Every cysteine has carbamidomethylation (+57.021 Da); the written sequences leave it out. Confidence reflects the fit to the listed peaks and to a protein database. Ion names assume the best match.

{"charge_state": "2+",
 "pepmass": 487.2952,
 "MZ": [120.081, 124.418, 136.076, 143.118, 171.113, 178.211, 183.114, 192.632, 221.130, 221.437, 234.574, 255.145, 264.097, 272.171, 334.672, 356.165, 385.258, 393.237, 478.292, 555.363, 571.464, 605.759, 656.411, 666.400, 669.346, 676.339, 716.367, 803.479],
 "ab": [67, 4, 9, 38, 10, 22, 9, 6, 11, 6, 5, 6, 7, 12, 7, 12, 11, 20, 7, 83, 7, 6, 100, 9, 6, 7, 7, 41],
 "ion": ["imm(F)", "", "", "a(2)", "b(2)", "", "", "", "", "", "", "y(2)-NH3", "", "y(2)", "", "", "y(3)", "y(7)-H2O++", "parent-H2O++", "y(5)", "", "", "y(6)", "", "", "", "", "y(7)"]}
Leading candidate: GLFTGLLPR
How sure: 0.99
Modifications: none | Chemical formula: C46H76N12O11 | Precursor mass error: +0.2 ppm | Intensity explained: 74% | Precursor neutral mass: 972.576 Da | Stretches of unproven order: G1-L2, G5-L6, P8-R9

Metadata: Species listed for the study: Spodoptera frugiperda and Trichoplusia ni. Sample details: strain: High Five; material: cells; extract: tryptic peptides, high pH reversed-phase prefractionated; method: MaxQuant Andromeda peak list, HCD FTMS. Proteins were digested with trypsin. Multiply charged fragments may be listed at their singly charged m/z, since the data were charge-deconvoluted.